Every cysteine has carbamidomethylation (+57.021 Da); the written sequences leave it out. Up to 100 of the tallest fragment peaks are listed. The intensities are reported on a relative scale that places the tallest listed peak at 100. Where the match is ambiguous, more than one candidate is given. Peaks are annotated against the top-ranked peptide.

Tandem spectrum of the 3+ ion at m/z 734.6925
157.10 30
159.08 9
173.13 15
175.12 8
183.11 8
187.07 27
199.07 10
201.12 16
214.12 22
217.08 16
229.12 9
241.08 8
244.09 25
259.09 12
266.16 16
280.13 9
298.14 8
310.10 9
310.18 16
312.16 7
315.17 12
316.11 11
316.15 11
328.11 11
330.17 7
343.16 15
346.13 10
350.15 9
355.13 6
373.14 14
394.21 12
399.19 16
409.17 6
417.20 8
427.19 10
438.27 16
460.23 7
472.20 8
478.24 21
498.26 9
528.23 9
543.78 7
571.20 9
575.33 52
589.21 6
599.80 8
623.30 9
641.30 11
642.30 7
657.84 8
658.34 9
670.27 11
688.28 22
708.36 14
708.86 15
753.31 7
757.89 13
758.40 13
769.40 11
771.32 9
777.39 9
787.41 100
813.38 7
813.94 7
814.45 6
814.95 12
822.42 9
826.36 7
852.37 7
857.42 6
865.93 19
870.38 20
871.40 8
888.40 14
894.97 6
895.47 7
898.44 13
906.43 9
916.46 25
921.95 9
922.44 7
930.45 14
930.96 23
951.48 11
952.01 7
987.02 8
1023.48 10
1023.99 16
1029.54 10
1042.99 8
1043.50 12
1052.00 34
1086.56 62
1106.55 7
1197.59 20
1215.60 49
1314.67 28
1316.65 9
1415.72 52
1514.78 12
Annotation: 157.10 b2, 159.08 GE-CO internal, 173.13 VT-CO internal, 183.11 VT-H2O internal, 187.07 GE internal, 199.07 ES-H2O internal, 201.12 VT internal, 214.12 b3, 217.08 ES internal, 229.12 EV internal, 241.08 EE-H2O internal, 244.09 GGE internal, 259.09 EE internal, 266.16 HK internal, 298.14 SEV-H2O internal, 310.18 y2, 312.16 EVT-H2O internal, 315.17 a4, 316.11 GEE internal, 316.15 SEV internal, 328.11 EES-H2O internal, 330.17 EVT internal, 343.16 b4, 346.13 EES internal, 350.15 PDH internal, 373.14 GGEE internal, 394.21 y6++, 417.20 SEVT internal, 438.27 y3, 472.20 b5, 478.24 PDHK internal, 543.78 y9++, 575.33 y4, 641.30 PDHKY internal, 657.84 y11++, 658.34 y11++ iso1, 670.27 b7-H2O, 688.28 b7, 708.36 y12++, 708.86 y12++ iso1, 757.89 y13++, 769.40 y6-H2O, 787.41 y6, 822.42 y14++, 857.42 y15-NH3++, 865.93 y15++, 870.38 b9-H2O, 888.40 b9, 898.44 y7-H2O, 916.46 y7, 921.95 y16-NH3++, 930.45 y16++, 930.96 y16++ iso1, 1023.48 y18++, 1023.99 y18++ iso1, 1029.54 y8, 1042.99 y19-H2O++, 1043.50 y19-H2O++ iso1, 1052.00 y19++, 1086.56 y9, 1197.59 y10-H2O, 1215.60 y10, 1314.67 y11, 1415.72 y12, 1514.78 y13
Possible peptides:
#1 VGGEESEVTVEGLEPDHKYK [99%]
Calculated monoisotopic mass: 2201.0488 Da
Precursor neutral mass: 2201.056 Da
Stretches of unproven order: P15-D16, Y19-K20

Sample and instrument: organism=Sus scrofa domesticus. Conditions of this sample: material: decellularized heart extracellular matrix hydrogel. The protein sample was treated with trypsin for digestion. Setup: Q Exactive HF, HCD.